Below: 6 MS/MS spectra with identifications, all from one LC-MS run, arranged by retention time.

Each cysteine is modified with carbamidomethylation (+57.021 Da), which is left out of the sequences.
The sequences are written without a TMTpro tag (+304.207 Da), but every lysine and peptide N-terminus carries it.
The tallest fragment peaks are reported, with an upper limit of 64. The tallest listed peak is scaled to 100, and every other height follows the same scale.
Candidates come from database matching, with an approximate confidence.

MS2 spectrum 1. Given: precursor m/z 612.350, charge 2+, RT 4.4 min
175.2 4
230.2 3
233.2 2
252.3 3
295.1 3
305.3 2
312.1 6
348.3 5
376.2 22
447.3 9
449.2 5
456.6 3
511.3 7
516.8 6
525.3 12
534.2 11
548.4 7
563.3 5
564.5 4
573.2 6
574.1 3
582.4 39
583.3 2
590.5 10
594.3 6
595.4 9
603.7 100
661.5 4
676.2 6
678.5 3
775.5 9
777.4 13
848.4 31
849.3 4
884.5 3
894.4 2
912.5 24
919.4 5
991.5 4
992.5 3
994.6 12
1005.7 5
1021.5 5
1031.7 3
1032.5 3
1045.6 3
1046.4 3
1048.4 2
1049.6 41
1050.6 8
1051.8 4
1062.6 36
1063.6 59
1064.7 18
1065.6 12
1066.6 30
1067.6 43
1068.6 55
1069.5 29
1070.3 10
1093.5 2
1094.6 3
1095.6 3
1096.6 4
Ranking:
#1 AATINHHR (99%)
PTMs: only the fixed ones
Matched intensity: 40%
Organism: Mus musculus
Order not fixed by the main ion series: none
Matched peaks:
* 175.2 = y1
* 295.1 = y2-NH3
* 312.1 = y2
* 348.3 = a1
* 376.2 = b1
* 447.3 = b2
* 449.2 = y3
* 525.3 = b7(2+)
* 548.4 = b3
* 563.3 = y4
* 603.7 = precursor-H2O(2+)
* 661.5 = b4
* 775.5 = b5
* 777.4 = y6
* 848.4 = y7
* 849.3 = y7 isotope
* 884.5 = a6
* 912.5 = b6
* 1031.7 = b7-H2O
* 1032.5 = b7-NH3
* 1049.6 = b7
* 1050.6 = b7 isotope

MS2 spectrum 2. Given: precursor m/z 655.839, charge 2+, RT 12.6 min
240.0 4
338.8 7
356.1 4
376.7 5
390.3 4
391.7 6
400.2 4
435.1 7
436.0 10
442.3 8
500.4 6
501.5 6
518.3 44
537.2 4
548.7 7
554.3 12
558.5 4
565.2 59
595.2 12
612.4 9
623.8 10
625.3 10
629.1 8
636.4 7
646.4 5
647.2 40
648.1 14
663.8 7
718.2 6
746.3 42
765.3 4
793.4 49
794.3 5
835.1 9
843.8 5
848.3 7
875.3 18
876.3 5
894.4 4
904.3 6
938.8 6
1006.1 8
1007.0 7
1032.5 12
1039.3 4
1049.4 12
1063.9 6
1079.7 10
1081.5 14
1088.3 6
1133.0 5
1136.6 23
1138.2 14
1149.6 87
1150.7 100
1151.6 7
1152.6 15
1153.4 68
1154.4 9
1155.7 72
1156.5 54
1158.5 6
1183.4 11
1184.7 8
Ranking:
#1 MEVEQQSR (99%)
PTMs: only the fixed ones
Matched intensity: 36%
Organism: Mus musculus
Order not fixed by the main ion series: none
Matched peaks:
* 390.3 = y3
* 436.0 = b1
* 518.3 = y4
* 537.2 = a2
* 565.2 = b2
* 629.1 = y5-H2O
* 636.4 = a3
* 646.4 = b3-H2O
* 647.2 = y5
* 648.1 = y5 isotope
* 746.3 = y6
* 765.3 = a4
* 793.4 = b4
* 794.3 = b4 isotope
* 875.3 = y7
* 876.3 = y7 isotope
* 904.3 = b5-NH3
* 1032.5 = b6-NH3
* 1049.4 = b6
* 1136.6 = b7

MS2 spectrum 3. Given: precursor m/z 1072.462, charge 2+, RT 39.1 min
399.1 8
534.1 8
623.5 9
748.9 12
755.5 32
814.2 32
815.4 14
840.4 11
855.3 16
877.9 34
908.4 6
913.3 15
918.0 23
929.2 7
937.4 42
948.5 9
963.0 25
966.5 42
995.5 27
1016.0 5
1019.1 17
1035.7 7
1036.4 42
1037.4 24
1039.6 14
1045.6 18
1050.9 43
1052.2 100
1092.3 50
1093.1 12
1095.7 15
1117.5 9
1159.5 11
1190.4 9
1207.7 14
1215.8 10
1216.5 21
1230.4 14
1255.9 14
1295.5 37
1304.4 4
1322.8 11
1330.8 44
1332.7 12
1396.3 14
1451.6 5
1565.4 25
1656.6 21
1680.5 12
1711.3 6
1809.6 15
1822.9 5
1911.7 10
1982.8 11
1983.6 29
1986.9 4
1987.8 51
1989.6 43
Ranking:
#1 QEMEDDYDYYGQQR (99%)
PTMs: only the fixed ones
Matched intensity: 27%
Organism: Mus musculus
Order not fixed by the main ion series: Q1-M3, E4-D5, G11-R14
Matched peaks:
* 534.1 = a2
* 814.2 = y6
* 815.4 = y6 isotope
* 929.2 = y7
* 937.4 = b5
* 1052.2 = b6
* 1092.3 = y8
* 1190.4 = y9-NH3
* 1304.4 = y10-H2O
* 1451.6 = y11
* 1565.4 = y12-NH3
* 1656.6 = b10

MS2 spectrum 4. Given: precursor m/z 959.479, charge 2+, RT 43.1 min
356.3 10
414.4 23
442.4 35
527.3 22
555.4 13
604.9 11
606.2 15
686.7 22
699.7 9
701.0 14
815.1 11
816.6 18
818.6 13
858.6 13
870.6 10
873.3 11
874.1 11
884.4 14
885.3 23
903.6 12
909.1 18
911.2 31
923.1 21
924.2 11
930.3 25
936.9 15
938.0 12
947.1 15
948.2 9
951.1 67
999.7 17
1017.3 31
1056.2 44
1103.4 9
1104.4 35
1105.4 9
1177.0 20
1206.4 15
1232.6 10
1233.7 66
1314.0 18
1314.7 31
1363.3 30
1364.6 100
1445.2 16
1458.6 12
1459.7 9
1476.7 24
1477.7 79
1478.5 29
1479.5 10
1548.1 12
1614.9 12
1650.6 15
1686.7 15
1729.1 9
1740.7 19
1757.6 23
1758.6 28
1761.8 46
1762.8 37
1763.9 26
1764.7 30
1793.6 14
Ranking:
#1 HLMESPANEMTPTR (90%)
PTMs: only the fixed ones
Matched intensity: 12%
Organism: Mus musculus
Order not fixed by the main ion series: S5-P6, A7-R14
Matched peaks:
* 356.3 = y3-NH3
* 414.4 = a1
* 442.4 = b1
* 527.3 = a2
* 555.4 = b2
* 884.4 = b5-H2O
* 999.7 = b6
* 1103.4 = y10
* 1232.6 = y11
* 1476.7 = y13

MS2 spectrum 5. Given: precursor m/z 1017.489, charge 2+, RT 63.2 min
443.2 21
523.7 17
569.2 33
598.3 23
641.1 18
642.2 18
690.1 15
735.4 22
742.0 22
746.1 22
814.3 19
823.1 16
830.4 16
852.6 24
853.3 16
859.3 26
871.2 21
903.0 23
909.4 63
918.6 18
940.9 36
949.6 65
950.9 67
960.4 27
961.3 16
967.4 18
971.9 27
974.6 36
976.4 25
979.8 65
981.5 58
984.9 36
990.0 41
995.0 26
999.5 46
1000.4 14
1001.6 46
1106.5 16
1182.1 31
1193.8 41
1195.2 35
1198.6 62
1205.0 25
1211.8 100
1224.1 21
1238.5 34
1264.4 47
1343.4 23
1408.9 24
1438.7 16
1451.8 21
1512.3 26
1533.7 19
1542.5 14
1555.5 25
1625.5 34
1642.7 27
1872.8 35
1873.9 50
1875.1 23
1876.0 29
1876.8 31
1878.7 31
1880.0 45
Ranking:
#1 SSFANQGEICLCTSR (90%)
PTMs: only the fixed ones
Matched intensity: 10%
Organism: Mus musculus
Order not fixed by the main ion series: A4-E8, C10-R15
Matched peaks:
* 598.3 = a3
* 909.4 = y7
* 1238.5 = b9
* 1408.9 = y12
* 1555.5 = y13
* 1642.7 = y14

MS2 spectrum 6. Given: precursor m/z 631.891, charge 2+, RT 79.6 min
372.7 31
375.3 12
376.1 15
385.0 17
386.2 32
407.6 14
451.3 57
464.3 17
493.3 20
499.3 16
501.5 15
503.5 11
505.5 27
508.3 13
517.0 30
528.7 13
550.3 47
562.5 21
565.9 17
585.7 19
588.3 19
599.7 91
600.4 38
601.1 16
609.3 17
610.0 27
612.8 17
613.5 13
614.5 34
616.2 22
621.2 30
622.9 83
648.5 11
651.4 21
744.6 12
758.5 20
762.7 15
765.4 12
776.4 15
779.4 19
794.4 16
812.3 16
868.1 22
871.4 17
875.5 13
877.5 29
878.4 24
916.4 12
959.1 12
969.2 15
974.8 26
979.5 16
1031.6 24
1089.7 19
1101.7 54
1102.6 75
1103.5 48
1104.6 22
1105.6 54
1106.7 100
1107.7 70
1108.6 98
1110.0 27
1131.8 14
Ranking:
#1 SLGISIVGGR (90%)
PTMs: only the fixed ones
Matched intensity: 15%
Organism: Mus musculus
Order not fixed by the main ion series: S1-L2, G9-R10
Matched peaks:
* 501.5 = y5
* 505.5 = b2
* 562.5 = b3
* 588.3 = y6
* 622.9 = precursor-H2O(2+)
* 744.6 = b5-H2O
* 758.5 = y8
* 762.7 = b5
* 875.5 = b6
* 974.8 = b7
* 1031.6 = b8

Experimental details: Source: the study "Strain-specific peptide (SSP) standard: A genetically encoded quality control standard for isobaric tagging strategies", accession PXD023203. The biological material was derived from Mus musculus. A TMTpro 16-plex reference sample built from liver proteomes of eight genetically divergent mouse strains serves as a standard to measure reporter-ion interference, using peptides carrying strain-specific missense variants. The same mixed standard was injected in triplicate with three acquisition methods (high-resolution MS2, SPS-MS3, real-time-search MS3), each with and without FAIMS ion mobility. Experimental condition: material: liver; mixed channels: liver from 8 mouse strains (129S1/SvImJ, A/J, C57BL/6J, CAST/EiJ, NOD/ShiLtJ, NZO/HlLtJ, PWK/PhJ, WSB/EiJ). The protease used was trypsin. These are CID spectra acquired on Orbitrap Eclipse. Fragment m/z values are accurate only to about 0.5.